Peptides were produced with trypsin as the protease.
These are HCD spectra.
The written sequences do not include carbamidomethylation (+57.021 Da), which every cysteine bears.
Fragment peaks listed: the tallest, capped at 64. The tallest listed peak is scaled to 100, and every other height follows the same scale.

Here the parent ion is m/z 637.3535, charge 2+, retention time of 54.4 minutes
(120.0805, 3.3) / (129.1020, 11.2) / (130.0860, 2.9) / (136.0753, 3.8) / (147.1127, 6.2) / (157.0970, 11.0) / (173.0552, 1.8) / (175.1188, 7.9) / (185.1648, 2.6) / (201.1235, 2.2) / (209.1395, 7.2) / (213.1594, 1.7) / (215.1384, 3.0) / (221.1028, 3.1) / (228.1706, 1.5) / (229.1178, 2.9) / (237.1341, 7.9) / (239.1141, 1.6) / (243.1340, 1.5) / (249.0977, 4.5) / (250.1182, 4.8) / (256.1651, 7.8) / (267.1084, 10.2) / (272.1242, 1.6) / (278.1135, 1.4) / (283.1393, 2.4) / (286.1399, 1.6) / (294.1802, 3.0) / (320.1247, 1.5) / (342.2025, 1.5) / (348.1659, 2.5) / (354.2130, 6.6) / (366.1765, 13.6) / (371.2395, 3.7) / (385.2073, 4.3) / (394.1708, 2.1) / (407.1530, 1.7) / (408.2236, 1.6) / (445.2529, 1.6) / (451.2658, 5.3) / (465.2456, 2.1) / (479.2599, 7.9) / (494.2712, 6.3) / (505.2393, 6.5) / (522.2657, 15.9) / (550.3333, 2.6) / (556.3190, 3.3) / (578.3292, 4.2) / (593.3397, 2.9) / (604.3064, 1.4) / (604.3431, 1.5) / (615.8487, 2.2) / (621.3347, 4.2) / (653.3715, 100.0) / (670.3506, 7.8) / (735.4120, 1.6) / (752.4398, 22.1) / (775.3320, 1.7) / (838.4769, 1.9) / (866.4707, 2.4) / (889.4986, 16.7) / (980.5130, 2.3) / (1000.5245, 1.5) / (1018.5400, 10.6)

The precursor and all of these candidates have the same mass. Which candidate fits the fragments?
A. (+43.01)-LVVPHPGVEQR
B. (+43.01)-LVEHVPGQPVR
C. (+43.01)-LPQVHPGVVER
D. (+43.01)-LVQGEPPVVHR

It is B, (+43.01)-LVEHVPGQPVR.

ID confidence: 99%
Explained peaks: 175.1188 is y1, 371.2395 is y3, 556.3190 is y5, 653.3715 is y6, 752.4398 is y7, 889.4986 is y8, 445.2529 is y8++, 1018.5400 is y9, 157.0970 is b1, 256.1651 is b2, 385.2073 is b3, 522.2657 is b4, 621.3347 is b5, 1000.5245 is b9, 354.2130 is y3-NH3, 735.4120 is y7-NH3, 129.1020 is a1, 228.1706 is a2, 494.2712 is a4, 593.3397 is a5, 201.1235 is internal-VE-CO, 209.1395 is internal-HV-CO, 229.1178 is internal-VE, 237.1341 is internal-HV, 239.1141 is internal-EH-CO, 249.0977 is internal-EH-H2O, 267.1084 is internal-EH, 283.1393 is internal-PGQ, 348.1659 is internal-VEH-H2O, 366.1765 is internal-VEH, 465.2456 is internal-VEHV, 479.2599 is internal-PGQPV